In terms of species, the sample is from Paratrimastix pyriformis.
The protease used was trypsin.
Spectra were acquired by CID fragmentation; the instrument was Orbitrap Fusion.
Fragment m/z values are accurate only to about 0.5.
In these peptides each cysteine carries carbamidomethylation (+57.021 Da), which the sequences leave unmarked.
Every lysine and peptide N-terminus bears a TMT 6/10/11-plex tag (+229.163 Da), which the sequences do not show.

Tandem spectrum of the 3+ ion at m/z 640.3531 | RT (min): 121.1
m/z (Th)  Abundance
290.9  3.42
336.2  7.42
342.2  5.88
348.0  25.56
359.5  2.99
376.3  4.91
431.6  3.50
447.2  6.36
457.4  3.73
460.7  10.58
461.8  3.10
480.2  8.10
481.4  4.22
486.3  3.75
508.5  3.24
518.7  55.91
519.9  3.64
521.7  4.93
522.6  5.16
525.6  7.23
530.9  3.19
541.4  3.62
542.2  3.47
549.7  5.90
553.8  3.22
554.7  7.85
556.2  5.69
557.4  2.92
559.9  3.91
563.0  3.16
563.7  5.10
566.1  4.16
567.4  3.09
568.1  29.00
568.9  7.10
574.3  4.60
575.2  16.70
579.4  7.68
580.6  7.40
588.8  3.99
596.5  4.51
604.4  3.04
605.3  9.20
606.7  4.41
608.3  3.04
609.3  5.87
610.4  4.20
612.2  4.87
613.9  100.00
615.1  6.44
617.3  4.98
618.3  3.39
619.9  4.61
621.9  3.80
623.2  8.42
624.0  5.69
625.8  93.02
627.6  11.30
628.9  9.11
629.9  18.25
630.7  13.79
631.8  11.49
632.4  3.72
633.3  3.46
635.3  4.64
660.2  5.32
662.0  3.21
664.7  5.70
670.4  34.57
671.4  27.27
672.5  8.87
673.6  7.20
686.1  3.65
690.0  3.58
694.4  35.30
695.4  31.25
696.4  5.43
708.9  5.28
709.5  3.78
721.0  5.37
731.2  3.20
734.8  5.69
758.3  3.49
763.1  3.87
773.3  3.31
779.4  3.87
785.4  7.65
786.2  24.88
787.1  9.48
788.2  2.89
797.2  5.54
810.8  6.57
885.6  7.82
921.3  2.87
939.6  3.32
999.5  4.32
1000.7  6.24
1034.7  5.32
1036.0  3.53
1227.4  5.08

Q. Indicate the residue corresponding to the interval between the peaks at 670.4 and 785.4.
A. A gap of 115.0 fits aspartate (D), residue mass 115.0.

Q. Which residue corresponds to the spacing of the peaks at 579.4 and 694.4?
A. Subtraction gives 115.0, which matches the residue mass of aspartate (D) (115.0).

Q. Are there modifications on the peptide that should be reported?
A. No reportable modification.

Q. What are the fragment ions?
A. 670.4 -> y6, 785.4 -> y7 +D, 999.5 -> y9 +DV, 480.2 -> b2 +IH, 579.4 -> b3 +V, 694.4 -> b4 +D, 348.0 -> b4^2, 460.7 -> b6^2 +PE, 518.7 -> b7^2 +D, 568.1 -> b8^2 +V, 625.8 -> b9^2 +D, 342.2 -> y3-NH3

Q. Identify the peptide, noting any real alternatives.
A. IHVDPEDVDPLTALR
Confidence in the match: 99%

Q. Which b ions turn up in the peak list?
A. b2, b3, b4, b6, b7, b8 and b9.

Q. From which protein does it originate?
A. EGF-like domain-containing protein (PAPYR_1514, A0ABQ8UW96), residues 2348 to 2362.

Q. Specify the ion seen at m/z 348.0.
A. m/z 348.0 is due to b4^2, that is, the first 4 residues (IHVD), charge 2+.